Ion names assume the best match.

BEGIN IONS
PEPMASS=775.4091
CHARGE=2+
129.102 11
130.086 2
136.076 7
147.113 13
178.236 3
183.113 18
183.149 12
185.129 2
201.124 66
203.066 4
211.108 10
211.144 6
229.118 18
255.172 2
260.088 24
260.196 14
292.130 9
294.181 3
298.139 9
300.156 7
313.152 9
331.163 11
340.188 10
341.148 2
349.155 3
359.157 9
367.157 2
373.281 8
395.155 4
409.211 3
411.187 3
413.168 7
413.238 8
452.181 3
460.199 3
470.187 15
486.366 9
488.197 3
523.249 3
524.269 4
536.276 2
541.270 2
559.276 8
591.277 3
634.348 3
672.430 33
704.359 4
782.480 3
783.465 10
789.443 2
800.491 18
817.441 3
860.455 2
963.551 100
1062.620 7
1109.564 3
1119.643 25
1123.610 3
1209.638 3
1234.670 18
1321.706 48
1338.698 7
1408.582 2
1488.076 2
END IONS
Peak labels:
147.11  y1 +K
260.20  y2 +I
373.28  y3 +L
486.37  y4 +L
672.43  y6 +GE
800.49  y7 +Q
963.55  y8 +Y
1062.62  y9 +V
1119.64  y10 +G
1234.67  y11 +D
1321.71  y12 +S
229.12  b2 +EV
488.20  b5 +SDG
129.10  y1-H2O
130.09  y1-NH3
782.48  y7-H2O
783.47  y7-NH3
211.11  b2-H2O
298.14  b3-H2O
413.17  b4-H2O
470.19  b5-H2O
201.12  a2
203.07  int(SD)
260.09  int(SDG)
292.13  int(YQ)
300.16  int(GEL)
359.16  int(VSDG)
413.24  int(GELL)
136.08  Y immonium
Hits:
#1 EVSDGVYQGELLIK - confident
Elemental formula: C69H112N16O24 | Monoisotopic mass: 1548.8035 Da | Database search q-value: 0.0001 | From protein: Acyl-CoA synthetase family member 3, mitochondrial (LOC113494291, A0A7E5VJJ2) | Residues: 479-492

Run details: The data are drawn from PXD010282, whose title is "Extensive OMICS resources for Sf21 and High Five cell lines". Species listed for the study: Spodoptera frugiperda and Trichoplusia ni. Recorded for this sample: strain: High Five; material: cells; extract: tryptic peptides, high pH reversed-phase prefractionated; method: MaxQuant Andromeda peak list, HCD FTMS. The digestion used trypsin. Multiply charged fragments may be listed at their singly charged m/z, since the data were charge-deconvoluted.